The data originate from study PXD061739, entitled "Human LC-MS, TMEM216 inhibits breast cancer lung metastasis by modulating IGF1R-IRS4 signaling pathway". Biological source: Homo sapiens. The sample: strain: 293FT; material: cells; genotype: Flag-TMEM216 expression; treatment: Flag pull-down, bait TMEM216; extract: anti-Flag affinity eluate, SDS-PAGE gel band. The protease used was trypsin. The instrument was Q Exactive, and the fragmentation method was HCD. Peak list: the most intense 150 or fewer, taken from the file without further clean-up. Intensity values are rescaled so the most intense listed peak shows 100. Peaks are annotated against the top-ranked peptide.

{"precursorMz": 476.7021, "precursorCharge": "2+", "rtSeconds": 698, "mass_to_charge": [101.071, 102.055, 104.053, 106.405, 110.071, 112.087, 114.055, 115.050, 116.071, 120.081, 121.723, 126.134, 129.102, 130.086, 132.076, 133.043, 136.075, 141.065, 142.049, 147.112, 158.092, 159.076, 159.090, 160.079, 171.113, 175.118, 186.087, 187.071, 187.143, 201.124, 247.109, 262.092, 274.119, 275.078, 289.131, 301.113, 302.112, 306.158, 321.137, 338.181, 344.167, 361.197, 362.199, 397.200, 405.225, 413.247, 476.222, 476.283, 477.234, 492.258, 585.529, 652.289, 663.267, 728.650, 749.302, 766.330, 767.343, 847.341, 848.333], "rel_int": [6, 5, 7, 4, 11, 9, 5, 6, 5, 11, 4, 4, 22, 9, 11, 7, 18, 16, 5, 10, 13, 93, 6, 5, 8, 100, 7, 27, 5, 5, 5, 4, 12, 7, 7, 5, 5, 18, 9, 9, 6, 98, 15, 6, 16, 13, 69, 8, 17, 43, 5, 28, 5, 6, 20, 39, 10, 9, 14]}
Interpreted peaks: 175.118 -> y1, 306.158 -> y2, 405.225 -> y3, 492.258 -> y4, 652.289 -> y5, 766.330 -> y6, 187.071 -> b2, 301.113 -> b3, 158.092 -> y1-17, 289.131 -> y2-17, 749.302 -> y6-17, 159.076 -> a2, 186.087 -> AN internal, 275.078 -> NC[Carbamidomethyl] internal, 104.053 -> immonium M, 112.087 -> immonium R-17, 133.043 -> immonium C(cam), 160.079 -> a2 isotope
Best hit: DANC[Carbamidomethyl]SVMR (high)
Modifications: carbamidomethylation on C4
Formula: C35H61N13O14S2
Calculated mass: 951.3902 Da
Matched intensity: 47%
Protein: Transportin-3 (TNPO3, Q9Y5L0)
Residues: 790-797
Taxon: Homo sapiens
Order not fixed by the main ion series: D1-A2